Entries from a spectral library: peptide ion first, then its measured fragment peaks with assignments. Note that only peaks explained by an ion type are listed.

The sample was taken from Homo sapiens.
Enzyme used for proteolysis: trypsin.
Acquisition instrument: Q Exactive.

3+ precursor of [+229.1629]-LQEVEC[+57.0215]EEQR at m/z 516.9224
112.087 5 R-NH3 immonium
133.043 9 C(cam) immonium
158.092 11 y1-NH3
175.118 34 y1
230.170 49 intact tag
262.085 6 EC[+57.0215]-CO internal
272.069 8 EC[+57.0215]-H2O internal
286.150 13 y2-NH3
290.080 11 EC[+57.0215] internal
303.177 26 y2
315.258 18 a1
343.253 49 b1
401.112 5 EC[+57.0215]E-H2O internal
419.121 6 EC[+57.0215]E internal
432.219 12 y3
443.317 10 a2
471.312 70 b2
543.252 5 y4-H2O
561.261 15 y4
572.359 40 a3
600.354 100 b3
671.427 7 a4
699.422 14 b4
721.291 28 y5
828.465 4 b5
832.322 11 y6-H2O
850.332 18 y6
Certainty: 99%

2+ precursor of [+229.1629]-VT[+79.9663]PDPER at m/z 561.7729
112.087 6 R-NH3 immonium
157.108 2 y1-H2O
158.092 7 y1-NH3
175.119 60 y1
199.107 7 PE-CO internal
213.087 3 PD internal
227.102 10 PE internal
230.170 36 intact tag
287.134 4 y2-NH3
301.243 14 a1
304.160 2 y2
329.238 17 b1
383.203 7 y3-H2O
384.187 13 y3-NH3
401.213 100 y3
412.275 44 b2-H3PO4
499.214 2 y4-NH3
509.328 2 b3-H3PO4
512.784 6 parent-H3PO4++
613.292 7 y5
624.354 27 b4-H3PO4
722.328 3 b4
Certainty: 99%

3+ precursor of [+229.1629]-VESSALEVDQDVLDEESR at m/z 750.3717
158.092 8 y1-NH3
175.118 34 y1
217.081 9 ES internal
227.065 11 DE-H2O internal
230.170 31 intact tag
241.081 11 EE-H2O internal
243.133 15 LE internal
244.092 12 DQ internal
245.076 8 DE internal
259.092 8 EE internal
262.150 15 y2
301.243 9 a1
328.187 7 DVL internal
329.238 17 b1
359.118 13 DQD internal
391.192 8 y3
458.281 28 b2
520.235 38 y4
545.313 12 b3
604.345 8 a4
614.334 17 b4-H2O
632.344 45 b4
635.262 14 y5
675.385 22 a5
685.377 9 b5-H2O
703.380 100 b5
748.347 24 y6
788.467 10 a6
816.469 32 b6
847.412 34 y7
945.502 39 b7
1090.491 28 y9
1205.524 14 y10
Certainty: 99%

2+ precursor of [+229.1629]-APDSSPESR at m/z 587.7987
112.087 12 R-NH3 immonium
157.108 5 y1-H2O
158.092 23 y1-NH3
175.119 54 y1
185.092 5 SP internal
199.108 11 PE-CO internal
213.086 9 PD internal
227.102 17 PE internal
230.170 100 intact tag
245.124 10 y2-NH3
262.150 70 y2
273.212 49 a1
300.119 5 PDS internal
301.207 47 b1
314.134 10 SPE internal
387.151 6 PDSS internal
471.219 21 y4-NH3
488.247 13 y4
513.286 31 b3
575.279 7 y5
582.309 6 b4-H2O
600.319 14 b4
644.301 7 y6-H2O
659.355 14 a5
662.309 68 y6
669.339 15 b5-H2O
687.349 25 b5
777.338 7 y7
874.387 30 y8
885.448 9 a7
913.446 8 b7
Certainty: 99%